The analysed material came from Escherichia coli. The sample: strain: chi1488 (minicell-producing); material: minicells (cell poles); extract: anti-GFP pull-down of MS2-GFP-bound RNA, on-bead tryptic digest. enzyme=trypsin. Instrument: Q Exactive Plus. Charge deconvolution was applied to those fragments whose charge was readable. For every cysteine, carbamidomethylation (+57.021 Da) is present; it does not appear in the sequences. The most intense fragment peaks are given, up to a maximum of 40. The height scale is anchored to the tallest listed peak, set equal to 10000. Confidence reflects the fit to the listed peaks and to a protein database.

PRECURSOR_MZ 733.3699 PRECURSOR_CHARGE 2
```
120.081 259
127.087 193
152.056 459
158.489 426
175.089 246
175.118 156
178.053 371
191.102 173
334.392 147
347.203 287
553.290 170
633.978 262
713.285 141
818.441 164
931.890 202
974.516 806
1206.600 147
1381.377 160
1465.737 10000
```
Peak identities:
175.118  y(1) +R
347.203  y(3) +AT
818.441  y(7)
974.516  y(9) +GV
553.290  y(10)++ +M
1206.600  y(11) +T
Interpretation: GTTTMGVKLDDATR 0.90
Chemical formula: C59H104N18O23S; Share of listed intensity explained: 12%; Protein: Bifunctional protein PutA (putA, P09546); Location: 2-15; Organism: Escherichia coli; Order not shown by the fragments: G1-T3, G6-V7, K8-D11, A12-T13